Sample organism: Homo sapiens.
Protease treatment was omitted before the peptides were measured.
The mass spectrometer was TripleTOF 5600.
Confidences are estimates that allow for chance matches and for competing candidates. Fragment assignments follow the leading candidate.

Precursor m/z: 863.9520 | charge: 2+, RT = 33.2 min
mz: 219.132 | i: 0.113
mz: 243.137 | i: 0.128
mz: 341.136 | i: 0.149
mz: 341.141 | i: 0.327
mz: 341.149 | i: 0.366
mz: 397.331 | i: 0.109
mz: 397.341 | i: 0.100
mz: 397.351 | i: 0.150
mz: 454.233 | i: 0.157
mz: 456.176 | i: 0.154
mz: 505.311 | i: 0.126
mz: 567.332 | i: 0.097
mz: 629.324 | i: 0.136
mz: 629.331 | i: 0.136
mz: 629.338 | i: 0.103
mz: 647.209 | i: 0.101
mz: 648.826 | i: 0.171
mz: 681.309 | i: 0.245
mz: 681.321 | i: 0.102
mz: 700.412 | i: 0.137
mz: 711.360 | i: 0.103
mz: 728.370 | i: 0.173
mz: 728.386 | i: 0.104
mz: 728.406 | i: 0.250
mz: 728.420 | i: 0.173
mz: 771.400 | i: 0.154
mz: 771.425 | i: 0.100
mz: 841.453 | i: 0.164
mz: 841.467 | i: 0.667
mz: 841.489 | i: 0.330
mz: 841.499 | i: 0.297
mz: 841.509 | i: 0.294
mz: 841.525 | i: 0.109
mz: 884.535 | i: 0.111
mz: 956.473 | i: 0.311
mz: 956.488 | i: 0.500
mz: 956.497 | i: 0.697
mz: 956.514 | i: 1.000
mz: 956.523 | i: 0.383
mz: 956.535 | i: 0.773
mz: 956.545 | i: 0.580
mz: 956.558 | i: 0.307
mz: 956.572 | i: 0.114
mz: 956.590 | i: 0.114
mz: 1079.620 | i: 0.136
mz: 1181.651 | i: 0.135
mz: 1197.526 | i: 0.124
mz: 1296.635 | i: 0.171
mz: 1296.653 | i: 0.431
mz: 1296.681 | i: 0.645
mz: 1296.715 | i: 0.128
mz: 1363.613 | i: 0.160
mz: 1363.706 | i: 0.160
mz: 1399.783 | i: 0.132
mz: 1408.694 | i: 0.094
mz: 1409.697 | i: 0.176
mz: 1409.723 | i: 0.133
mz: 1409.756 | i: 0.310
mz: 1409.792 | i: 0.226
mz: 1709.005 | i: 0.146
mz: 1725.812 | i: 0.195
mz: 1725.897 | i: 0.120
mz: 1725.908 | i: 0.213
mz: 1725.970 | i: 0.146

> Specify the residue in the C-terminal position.
Glycine [G].

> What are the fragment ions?
y7 771.400
b5 629.324
b6 728.386
b7 841.467
b8 956.497
b10 1181.651
b11 1296.635
b11²⁺ 648.826
b12 1409.723
b6-NH3 711.360

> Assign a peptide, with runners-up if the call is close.
IRETEVIDPQDLLEG [high, 99%]

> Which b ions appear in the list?
b5, b6, b7, b8, b10, b11 and b12.

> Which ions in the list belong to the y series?
y7.

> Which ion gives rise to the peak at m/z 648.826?
The peak at m/z 648.826 is b11²⁺: the first 11 residues (IRETEVIDPQD), charge 2+.

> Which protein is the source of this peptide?
Syndecan-4 (SDC4, P31431), residues 21 to 35.